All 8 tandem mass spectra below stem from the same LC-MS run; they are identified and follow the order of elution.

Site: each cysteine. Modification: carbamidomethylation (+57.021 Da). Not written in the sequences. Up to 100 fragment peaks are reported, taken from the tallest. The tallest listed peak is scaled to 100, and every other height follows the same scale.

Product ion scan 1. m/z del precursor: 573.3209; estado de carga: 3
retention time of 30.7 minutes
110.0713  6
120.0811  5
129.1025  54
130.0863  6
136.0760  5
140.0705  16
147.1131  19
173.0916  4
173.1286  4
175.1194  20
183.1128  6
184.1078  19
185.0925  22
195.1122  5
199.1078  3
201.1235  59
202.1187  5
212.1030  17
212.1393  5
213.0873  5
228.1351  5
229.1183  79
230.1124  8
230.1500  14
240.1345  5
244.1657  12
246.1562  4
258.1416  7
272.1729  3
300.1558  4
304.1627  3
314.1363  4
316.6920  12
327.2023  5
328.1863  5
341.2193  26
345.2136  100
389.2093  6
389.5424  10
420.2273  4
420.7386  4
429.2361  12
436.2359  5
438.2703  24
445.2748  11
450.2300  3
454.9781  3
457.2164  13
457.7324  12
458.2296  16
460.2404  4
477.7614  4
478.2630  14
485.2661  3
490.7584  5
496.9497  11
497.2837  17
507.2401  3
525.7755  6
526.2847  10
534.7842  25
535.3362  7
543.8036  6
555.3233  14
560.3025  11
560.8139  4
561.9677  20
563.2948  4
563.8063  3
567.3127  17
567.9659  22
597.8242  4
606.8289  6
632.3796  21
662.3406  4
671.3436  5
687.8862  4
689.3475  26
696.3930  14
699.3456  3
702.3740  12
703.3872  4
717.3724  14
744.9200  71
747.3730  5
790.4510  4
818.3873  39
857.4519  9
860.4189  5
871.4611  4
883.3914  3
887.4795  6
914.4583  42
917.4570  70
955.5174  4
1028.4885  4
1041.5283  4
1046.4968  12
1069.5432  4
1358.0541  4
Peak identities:
129.10: y1-H2O
130.09: y1-NH3
147.11: y1
202.12: a2
212.10: b2-H2O
213.09: b2-NH3
230.11: b2
244.17: y2
316.69: y6 2+
341.22: y3
438.27: y4
496.95: y15 3+
497.28: y15 3+ M+1
534.78: b11-H2O 2+
560.81: y12-H2O 2+
563.29: b5-NH3
567.31: parent-H2O 3+
632.38: y6
687.89: y14-NH3 2+
696.39: y14 2+
717.37: b7-NH3
744.92: y15 2+
790.45: y8
1069.54: b11-NH3
Plausible peptides:
1. QTPPRPGPPSAPPPPPK (confident, 99%)
Molecular formula: C79H124N22O21 | Source protein: Epithelial sodium channel subunit delta (SCNN1D, P51172) | Residues: 190-206

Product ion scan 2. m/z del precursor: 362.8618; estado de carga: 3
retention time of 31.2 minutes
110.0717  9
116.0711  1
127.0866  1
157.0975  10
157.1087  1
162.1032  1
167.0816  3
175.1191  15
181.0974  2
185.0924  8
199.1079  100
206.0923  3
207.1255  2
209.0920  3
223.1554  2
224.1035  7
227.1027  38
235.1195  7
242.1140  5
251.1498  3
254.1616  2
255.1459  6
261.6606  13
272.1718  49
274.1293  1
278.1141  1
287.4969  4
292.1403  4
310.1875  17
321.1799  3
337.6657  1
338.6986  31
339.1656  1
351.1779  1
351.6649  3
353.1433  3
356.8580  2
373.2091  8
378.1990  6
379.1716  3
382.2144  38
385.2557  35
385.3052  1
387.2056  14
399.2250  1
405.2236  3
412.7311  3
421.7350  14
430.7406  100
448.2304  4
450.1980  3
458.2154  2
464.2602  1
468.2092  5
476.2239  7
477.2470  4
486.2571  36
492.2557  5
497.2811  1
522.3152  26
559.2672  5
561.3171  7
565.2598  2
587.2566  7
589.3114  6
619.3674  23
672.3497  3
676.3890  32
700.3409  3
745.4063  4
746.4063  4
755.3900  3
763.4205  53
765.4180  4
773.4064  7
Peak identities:
110.07: H immonium
157.10: PS-CO internal
157.11: y1-H2O
167.08: PS-H2O internal
175.12: y1
185.09: PS internal
199.11: a2
207.13: PH-CO internal
209.09: b2-H2O
223.16: HL-CO internal
224.10: PSG-H2O internal
227.10: b2
235.12: PH internal
242.11: PSG internal
251.15: HL internal
254.16: y2-H2O
255.15: y2-NH3
261.66: y4 2+
272.17: y2
287.50: y8 3+
292.14: GPH internal
310.19: y5 2+
338.70: y6 2+
339.17: PSGP internal
351.66: b7 2+
356.86: parent-H2O 3+
373.21: y7-H2O 2+
379.17: SGPH internal
382.21: y7 2+
385.26: y3
405.22: GPHL internal
421.74: y8-H2O 2+
430.74: y8 2+
450.20: b5-H2O
468.21: b5
476.22: PSGPH internal
486.26: y9-H2O 2+
522.32: y4
565.26: b6
589.31: PSGPHL internal
619.37: y5
676.39: y6
745.41: y7-H2O
763.42: y7
Plausible peptides:
1. PEPSGPHLPR (confident, 99%)
Molecular formula: C48H75N15O14 | Source protein: Epithelial sodium channel subunit delta (SCNN1D, P51172) | Residues: 766-775

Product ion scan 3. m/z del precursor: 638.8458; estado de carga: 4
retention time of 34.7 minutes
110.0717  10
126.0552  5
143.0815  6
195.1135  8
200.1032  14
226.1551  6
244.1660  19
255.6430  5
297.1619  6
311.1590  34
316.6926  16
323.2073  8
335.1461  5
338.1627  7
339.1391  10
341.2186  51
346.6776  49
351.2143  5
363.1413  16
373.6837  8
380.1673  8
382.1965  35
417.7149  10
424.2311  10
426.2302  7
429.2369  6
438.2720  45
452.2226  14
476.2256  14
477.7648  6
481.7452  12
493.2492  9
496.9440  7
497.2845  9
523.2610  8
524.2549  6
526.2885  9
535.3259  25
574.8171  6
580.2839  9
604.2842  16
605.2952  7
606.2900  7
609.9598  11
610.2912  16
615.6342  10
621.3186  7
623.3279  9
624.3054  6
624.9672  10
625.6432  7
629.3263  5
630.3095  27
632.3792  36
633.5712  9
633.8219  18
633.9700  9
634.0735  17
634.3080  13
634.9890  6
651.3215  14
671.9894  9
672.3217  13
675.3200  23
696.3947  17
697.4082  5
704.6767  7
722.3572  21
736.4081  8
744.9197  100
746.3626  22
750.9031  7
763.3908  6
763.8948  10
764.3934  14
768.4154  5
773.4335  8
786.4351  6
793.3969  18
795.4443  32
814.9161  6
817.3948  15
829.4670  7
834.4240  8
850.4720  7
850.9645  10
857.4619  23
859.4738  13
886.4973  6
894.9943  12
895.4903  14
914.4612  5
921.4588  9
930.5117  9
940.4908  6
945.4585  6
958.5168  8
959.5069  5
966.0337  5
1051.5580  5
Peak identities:
110.07: H immonium
143.08: AA internal
195.11: PP internal
200.10: QA internal
226.16: y2-H2O
244.17: y2
316.69: y6 2+
323.21: y3-H2O
338.16: b7-H2O 2+
341.22: y3
351.21: PPR internal
363.14: b4-H2O
373.68: b8-H2O 2+
438.27: y4
476.23: b5-H2O
535.33: y5
604.28: b6-H2O
632.38: y6
675.32: b7-H2O
696.39: y14 2+
736.41: y15-NH3 2+
744.92: y15 2+
746.36: b8-H2O
786.44: y16-H2O 2+
795.44: y16 2+
817.39: b9-H2O
850.47: y17-H2O 2+
850.96: y17-NH3 2+
859.47: y17 2+
894.99: y18 2+
895.49: y18 2+ M+1
930.51: y19 2+
945.46: b10-H2O
966.03: y20 2+
Plausible peptides:
1. [Acetyl]-GGSHLQAAAQTPPRPGPPSAPPPPPK (fairly confident, 90%)
Molecular formula: C114H178N34O33

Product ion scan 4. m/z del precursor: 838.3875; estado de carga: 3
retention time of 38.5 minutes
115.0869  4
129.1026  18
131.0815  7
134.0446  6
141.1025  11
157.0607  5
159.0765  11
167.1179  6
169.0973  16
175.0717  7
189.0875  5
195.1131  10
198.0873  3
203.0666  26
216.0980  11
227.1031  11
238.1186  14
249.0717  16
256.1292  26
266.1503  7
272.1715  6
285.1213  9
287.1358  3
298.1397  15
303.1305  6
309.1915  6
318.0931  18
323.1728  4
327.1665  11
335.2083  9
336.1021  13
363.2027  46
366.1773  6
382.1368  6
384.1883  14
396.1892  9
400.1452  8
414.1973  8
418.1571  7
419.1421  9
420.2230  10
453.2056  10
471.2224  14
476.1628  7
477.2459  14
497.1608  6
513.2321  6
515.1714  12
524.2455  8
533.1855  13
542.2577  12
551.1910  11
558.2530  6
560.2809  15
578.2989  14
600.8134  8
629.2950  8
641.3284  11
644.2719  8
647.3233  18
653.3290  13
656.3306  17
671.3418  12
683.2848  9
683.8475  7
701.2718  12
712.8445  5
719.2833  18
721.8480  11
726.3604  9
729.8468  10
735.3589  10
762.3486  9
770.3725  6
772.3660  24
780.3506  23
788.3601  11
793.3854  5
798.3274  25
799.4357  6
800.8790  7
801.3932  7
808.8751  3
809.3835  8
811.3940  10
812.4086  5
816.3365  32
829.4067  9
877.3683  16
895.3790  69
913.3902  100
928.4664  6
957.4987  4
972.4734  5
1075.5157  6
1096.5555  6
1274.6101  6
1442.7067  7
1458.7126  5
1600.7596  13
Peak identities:
131.08: a2
134.04: y1
141.10: PA-CO internal
157.06: SS-H2O internal
159.08: b2
167.12: PP-CO internal
169.10: PA internal
175.07: SS internal
189.09: TS internal
195.11: PP internal
198.09: SQ-H2O internal
203.07: SD internal
216.10: SQ internal
227.10: PE internal
238.12: b3-H2O
249.07: y2
256.13: b3
266.15: PPA internal
287.14: ASQ internal
298.14: PEA internal
303.13: SGAS internal
318.09: y3-H2O
323.17: PPAG internal
327.17: b4
336.10: y3
363.20: PPPA internal
384.19: PASGA internal
396.19: b5-H2O
414.20: b5
419.14: y4-H2O
420.22: PPPAG internal
453.21: b6-H2O
471.22: b6
476.16: y5-H2O
477.25: PPPAGG internal
513.23: PEASQ internal
524.25: b7-H2O
533.19: y6-H2O
542.26: b7
551.19: y6
629.30: b8
644.27: PEASQM internal
671.34: b15 2+
701.27: y8-H2O
719.28: y8
726.36: b16-H2O 2+
735.36: b16 2+
798.33: y9-H2O
800.88: b17 2+
811.39: b10-H2O
816.34: y9
829.41: b10
895.38: y10-H2O
913.39: y10
957.50: b11
1600.76: b17
Plausible peptides:
1. ASPASGASSIKPEASQMPPPAGGTSDD (confident, 99%)
Molecular formula: C103H165N29O42S | Source protein: Epithelial sodium channel subunit delta (SCNN1D, P51172) | Residues: 739-765

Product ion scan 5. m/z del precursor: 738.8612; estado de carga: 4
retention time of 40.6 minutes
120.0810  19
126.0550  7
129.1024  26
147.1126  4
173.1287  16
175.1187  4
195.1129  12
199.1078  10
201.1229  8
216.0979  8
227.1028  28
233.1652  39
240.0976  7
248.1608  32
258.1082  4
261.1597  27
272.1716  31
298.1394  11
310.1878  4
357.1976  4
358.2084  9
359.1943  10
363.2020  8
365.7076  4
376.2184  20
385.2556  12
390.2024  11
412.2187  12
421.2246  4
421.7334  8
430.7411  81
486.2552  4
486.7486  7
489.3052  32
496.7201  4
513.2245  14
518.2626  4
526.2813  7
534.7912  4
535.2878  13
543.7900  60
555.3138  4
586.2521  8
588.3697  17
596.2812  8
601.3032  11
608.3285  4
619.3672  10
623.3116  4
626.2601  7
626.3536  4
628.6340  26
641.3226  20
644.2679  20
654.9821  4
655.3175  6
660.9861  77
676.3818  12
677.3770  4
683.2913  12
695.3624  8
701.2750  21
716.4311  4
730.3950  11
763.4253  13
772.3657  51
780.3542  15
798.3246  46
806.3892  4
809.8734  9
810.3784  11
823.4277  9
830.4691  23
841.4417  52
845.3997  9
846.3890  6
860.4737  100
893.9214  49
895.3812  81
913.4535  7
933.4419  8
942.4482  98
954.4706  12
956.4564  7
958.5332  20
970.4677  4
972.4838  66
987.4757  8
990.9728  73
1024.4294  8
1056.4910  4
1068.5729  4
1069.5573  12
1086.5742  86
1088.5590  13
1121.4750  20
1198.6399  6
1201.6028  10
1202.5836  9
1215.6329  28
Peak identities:
173.13: a2
175.12: y1
195.11: PP internal
199.11: PE-CO internal
201.12: b2
216.10: SQ internal
227.10: PE internal
272.17: y2
298.14: PEA internal
310.19: y5 2+
357.20: b7 2+
363.20: PPPA internal
385.26: y3
412.22: b8-H2O 2+
421.22: b8 2+
421.73: y8-H2O 2+
430.74: y8 2+
486.26: y9-H2O 2+
486.75: b9 2+
543.79: y10 2+
555.31: b5
596.28: y18 3+
601.30: y11 2+
619.37: y5
623.31: b12-H2O 2+
626.35: b6
628.63: y19 3+
644.27: PEASQM internal
660.99: y20 3+
676.38: y6
763.43: y7
772.37: y15-H2O 2+
809.87: y16 2+
810.38: y16 2+ M+1
823.43: b8-H2O
841.44: b8
845.40: y17 2+
860.47: y8
893.92: y18 2+
933.44: y19-H2O 2+
942.45: y19 2+
954.47: b9-H2O
972.48: b9
990.97: y20 2+
1056.49: y21 2+
1086.57: y10
1201.60: y11
Plausible peptides:
1. SIKPEASQMPPPAGGTSDDPEPSGPHLPR (confident, 99%)
Molecular formula: C126H198N36O44S | Source protein: Epithelial sodium channel subunit delta (SCNN1D, P51172) | Residues: 747-775

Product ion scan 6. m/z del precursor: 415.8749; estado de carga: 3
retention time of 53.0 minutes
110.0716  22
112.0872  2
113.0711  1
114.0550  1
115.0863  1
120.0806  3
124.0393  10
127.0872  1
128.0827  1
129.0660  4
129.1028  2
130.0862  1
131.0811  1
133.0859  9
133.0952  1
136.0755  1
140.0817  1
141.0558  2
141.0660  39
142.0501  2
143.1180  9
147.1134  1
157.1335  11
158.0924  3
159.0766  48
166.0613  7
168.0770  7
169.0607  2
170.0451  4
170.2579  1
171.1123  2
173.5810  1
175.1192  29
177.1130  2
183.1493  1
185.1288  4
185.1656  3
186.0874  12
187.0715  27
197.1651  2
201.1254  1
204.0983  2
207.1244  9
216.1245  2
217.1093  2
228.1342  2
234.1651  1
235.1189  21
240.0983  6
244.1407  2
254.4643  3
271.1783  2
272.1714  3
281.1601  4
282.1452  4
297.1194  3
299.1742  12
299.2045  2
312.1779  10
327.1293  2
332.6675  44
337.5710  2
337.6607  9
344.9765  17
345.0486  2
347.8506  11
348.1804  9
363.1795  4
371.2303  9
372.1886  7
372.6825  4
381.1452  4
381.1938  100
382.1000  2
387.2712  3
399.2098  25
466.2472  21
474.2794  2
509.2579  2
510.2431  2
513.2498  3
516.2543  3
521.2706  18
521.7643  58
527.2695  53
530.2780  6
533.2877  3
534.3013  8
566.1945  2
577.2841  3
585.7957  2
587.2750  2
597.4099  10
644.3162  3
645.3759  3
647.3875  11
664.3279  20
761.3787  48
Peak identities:
110.07: H immonium
112.09: R-NH3 immonium
143.12: GL-CO internal
158.09: y1-NH3
159.08: a2
169.06: b2-H2O
171.11: GL internal
175.12: y1
186.09: QG internal
187.07: b2
207.12: PH-CO internal
235.12: PH internal
297.12: b3-H2O
299.17: QGL internal
312.18: y2
332.67: y5 2+
363.18: PHQ internal
372.19: y6-H2O 2+
372.68: y6-NH3 2+
381.19: y6 2+
399.21: y3
466.25: y8 2+
509.26: y4-H2O
510.24: y4-NH3
521.27: y9-H2O 2+
521.76: y9-NH3 2+
527.27: y4
530.28: y9 2+
585.80: y10-H2O 2+
664.33: y5
761.38: y6
Plausible peptides:
1. GEQGLPHQSHR (confident, 99%)
Molecular formula: C51H80N20O17 | Source protein: Epithelial sodium channel subunit delta (SCNN1D, P51172) | Residues: 647-657

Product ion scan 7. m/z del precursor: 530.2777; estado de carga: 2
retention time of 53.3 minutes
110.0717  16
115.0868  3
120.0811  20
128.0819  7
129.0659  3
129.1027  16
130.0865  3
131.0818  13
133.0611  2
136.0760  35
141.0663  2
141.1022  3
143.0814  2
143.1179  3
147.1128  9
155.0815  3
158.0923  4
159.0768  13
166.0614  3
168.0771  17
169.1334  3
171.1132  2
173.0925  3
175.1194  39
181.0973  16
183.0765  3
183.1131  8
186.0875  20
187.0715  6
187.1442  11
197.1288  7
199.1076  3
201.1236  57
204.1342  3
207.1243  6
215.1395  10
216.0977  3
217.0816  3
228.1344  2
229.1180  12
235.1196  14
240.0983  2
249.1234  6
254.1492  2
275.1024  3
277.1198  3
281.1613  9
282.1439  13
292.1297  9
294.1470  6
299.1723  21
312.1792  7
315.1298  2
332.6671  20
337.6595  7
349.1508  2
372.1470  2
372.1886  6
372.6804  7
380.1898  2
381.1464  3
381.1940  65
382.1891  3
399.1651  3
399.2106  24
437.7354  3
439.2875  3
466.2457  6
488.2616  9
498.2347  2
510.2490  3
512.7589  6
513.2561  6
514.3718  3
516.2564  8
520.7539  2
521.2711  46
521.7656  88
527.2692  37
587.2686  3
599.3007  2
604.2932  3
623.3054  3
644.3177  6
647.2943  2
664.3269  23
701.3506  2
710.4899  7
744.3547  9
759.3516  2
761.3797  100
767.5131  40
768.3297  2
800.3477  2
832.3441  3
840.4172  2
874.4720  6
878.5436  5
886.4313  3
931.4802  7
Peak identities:
110.07: H immonium
143.12: GL-CO internal
158.09: a2
168.08: b2-H2O
171.11: GL internal
175.12: y1
186.09: b2
207.12: PH-CO internal
216.10: QS internal
235.12: PH internal
281.16: b3-H2O
282.14: b3-NH3
299.17: b3
312.18: y2
332.67: y5 2+
372.19: y6-H2O 2+
372.68: y6-NH3 2+
381.19: y6 2+
399.21: y3
437.74: y7 2+
466.25: y8 2+
510.25: y4-NH3
516.26: b5-NH3
521.27: parent-H2O 2+
521.77: parent-NH3 2+
527.27: y4
587.27: PHQSH internal
644.32: b6-NH3
647.29: y5-NH3
664.33: y5
744.35: y6-NH3
761.38: y6
874.47: y7
931.48: y8
Plausible peptides:
1. QGLPHQSHR (confident, 99%)
Molecular formula: C44H70N18O13 | Source protein: Epithelial sodium channel subunit delta (SCNN1D, P51172) | Residues: 649-657

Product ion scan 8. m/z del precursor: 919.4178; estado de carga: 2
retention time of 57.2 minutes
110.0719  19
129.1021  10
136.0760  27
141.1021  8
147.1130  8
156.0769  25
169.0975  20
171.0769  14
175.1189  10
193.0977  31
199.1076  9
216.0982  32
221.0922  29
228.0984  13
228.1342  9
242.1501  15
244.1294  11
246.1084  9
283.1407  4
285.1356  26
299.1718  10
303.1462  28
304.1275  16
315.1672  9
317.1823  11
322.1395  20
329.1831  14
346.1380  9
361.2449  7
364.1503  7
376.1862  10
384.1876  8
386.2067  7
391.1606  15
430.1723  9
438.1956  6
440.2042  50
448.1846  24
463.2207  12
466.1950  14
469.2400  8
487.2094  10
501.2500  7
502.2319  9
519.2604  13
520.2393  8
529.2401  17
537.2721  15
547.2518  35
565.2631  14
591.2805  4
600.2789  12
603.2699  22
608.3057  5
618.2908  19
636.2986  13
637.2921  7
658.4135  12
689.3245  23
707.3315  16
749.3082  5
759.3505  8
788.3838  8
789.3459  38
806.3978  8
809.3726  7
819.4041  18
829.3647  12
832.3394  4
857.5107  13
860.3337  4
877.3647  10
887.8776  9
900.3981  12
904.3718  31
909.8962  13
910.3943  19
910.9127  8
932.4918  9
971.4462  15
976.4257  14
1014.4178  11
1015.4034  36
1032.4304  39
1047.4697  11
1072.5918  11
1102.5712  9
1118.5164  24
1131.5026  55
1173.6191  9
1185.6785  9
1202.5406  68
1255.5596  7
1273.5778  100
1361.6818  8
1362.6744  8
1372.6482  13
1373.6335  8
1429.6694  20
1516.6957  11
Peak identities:
110.07: H immonium
136.08: Y immonium
156.08: y1
193.10: a2
221.09: b2
228.10: TSG-H2O internal
228.13: VQ internal
242.15: VAA internal
244.13: SGV internal
246.11: TSG internal
285.14: y2-H2O
299.17: AVQ internal
303.15: y2
304.13: b3-H2O
315.17: SGVA internal
322.14: b3
391.16: b4-H2O
430.17: QDW internal
438.20: a5
440.20: y3
448.18: b5-H2O
466.20: b5
487.21: WYH internal
529.24: VQDW internal
547.25: b6-H2O
565.26: b6
603.27: y4
608.31: a7
618.29: b7-H2O
636.30: b7
637.29: y10 2+
689.32: b8-H2O
707.33: b8
759.35: b14-H2O 2+
789.35: y5
806.40: b9
809.37: y14 2+
904.37: y6
910.91: parent-NH3 2+
1014.42: y7-H2O
1015.40: y7-NH3
1032.43: y7
1131.50: y8
1202.54: y9
1255.56: y10-H2O
1273.58: y10
1372.65: y11
1429.67: y12
1516.70: y13
Plausible peptides:
1. GYTSGVAAVQDWYHFH (confident, 99%)
Molecular formula: C86H112N22O24 | Source protein: Epithelial sodium channel subunit delta (SCNN1D, P51172) | Residues: 385-400

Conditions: The sample was sourced from Homo sapiens. Dissociation method: HCD.